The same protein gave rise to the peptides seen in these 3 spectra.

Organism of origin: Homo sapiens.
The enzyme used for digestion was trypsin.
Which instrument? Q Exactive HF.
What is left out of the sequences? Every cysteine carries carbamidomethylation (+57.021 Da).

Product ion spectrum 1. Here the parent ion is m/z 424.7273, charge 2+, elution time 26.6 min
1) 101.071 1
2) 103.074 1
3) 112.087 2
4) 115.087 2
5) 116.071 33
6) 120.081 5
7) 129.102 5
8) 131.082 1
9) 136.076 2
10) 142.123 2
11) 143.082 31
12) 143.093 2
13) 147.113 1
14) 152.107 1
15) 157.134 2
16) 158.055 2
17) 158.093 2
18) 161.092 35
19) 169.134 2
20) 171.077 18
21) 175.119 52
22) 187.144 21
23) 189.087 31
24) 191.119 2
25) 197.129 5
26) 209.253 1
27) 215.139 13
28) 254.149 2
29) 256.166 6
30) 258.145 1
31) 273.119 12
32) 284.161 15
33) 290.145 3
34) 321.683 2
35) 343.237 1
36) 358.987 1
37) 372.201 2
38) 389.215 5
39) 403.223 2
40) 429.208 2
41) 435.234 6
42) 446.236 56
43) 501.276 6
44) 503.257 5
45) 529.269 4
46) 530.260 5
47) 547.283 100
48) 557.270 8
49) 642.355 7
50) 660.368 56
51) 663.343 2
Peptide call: STLTGVDR
ID confidence: confident
Annotated peaks:
175.12: y1+ +R
290.15: y2+ +D
389.22: y3+ +V
446.24: y4+ +G
547.28: y5+ +T
660.37: y6+ +L
189.09: b2+ +ST
403.22: b4+ +LT
158.09: y1-NH3+
273.12: y2-NH3+
429.21: y4-NH3+
529.27: y5-H2O+
530.26: y5-NH3+
642.36: y6-H2O+
321.68: y6-H2O++
171.08: b2-H2O+
284.16: b3-H2O+
161.09: a2+
187.14: int(TL-CO)
197.13: int(TL-H2O)
215.14: int(TL)
258.15: int(TGV)
112.09: immonium R-NH3

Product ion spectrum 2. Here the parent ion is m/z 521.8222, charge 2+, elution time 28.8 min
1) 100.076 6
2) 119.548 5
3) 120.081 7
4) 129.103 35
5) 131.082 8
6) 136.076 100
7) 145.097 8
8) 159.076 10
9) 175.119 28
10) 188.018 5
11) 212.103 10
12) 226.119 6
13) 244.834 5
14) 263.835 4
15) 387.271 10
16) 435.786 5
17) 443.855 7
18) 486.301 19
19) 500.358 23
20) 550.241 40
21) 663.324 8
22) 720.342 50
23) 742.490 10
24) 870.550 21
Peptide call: ATGANKIVLR
ID confidence: confident
Annotated peaks:
175.12: y1+ +R
387.27: y3+ +VL
500.36: y4+ +I
742.49: y6+ +NK
870.55: y8+ +GA
435.79: y8++
486.30: y9++ +T
212.10: b3-H2O+
145.10: a2+

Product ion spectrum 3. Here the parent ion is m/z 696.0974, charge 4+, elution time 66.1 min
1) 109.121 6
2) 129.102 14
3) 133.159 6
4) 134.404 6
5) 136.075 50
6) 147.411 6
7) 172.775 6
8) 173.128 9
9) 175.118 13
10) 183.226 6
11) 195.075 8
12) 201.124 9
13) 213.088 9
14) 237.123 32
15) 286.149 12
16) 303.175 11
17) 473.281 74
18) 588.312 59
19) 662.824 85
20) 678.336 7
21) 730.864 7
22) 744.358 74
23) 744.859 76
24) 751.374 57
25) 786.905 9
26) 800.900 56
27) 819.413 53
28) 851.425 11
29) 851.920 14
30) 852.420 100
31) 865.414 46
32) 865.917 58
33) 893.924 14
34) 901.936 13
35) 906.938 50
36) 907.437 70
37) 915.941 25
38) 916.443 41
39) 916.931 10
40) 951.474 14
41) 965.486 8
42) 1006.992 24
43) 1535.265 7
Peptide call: RVYWVDSRFDYIETVTYDGIQR
ID confidence: confident
Annotated peaks:
175.12: y1+ +R
303.18: y2+ +Q
473.28: y4+ +GI
588.31: y5+ +D
751.37: y6+ +Y
852.42: y7+ +T
951.47: y8+ +V
819.41: b6+
662.82: b10++
744.36: b11++ +Y
800.90: b12++ +I
865.41: b13++ +E
915.94: b14++ +T
965.49: b15++ +V
286.15: y2-NH3+
906.94: b14-H2O++
907.44: b14-NH3++
1006.99: b16-H2O++
173.13: int(TV-CO)
201.12: int(TV)
136.08: immonium Y
744.86: b11++ M+1
865.92: b13++ M+1
916.44: b14++ M+1

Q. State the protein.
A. Low-density lipoprotein receptor-related protein 2 (LRP2, P98164).